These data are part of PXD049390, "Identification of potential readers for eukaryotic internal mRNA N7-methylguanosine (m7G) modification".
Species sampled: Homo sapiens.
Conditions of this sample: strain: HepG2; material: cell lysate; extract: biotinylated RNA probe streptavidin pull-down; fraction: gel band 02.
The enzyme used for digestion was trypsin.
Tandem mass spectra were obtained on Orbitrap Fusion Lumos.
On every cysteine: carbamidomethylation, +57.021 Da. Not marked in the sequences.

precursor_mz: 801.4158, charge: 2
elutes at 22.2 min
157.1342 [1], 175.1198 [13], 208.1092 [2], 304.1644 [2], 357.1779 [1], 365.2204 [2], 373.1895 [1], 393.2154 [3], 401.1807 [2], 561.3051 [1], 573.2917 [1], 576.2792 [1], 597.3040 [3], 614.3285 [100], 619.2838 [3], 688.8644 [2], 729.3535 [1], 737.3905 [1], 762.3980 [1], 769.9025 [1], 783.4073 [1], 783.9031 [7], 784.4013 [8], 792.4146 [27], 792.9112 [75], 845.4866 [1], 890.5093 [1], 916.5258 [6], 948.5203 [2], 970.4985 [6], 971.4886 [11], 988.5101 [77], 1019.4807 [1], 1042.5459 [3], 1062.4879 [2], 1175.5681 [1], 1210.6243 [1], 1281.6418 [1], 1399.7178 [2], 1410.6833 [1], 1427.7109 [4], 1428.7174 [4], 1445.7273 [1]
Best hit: QPAIISQLDPVNER plus a sodium ion in place of a proton (+21.982 Da), site not determined
Confidence: uncertain
Measured neutral mass: 1600.817 Da
What each peak is: {"y1+": 175.1198, "y2+": 304.1644, "y5+": 614.3285, "y12++": 688.8644, "y13++": 737.3905, "b9+": 988.5101, "b13+": 1427.7109, "y3-NH3+": 401.1807, "y5-NH3+": 597.3040, "y9-NH3+": 1062.4879, "y10-NH3+": 1175.5681, "b2-H2O+": 208.1092, "b4-NH3+": 393.2154, "b9-H2O+": 970.4985, "b9-NH3+": 971.4886, "b12-NH3+": 1281.6418, "b13-NH3+": 1410.6833, "a13+": 1399.7178, "precursor-H2O++": 792.4146, "precursor-NH3++": 792.9112, "b13+ isotope": 1428.7174}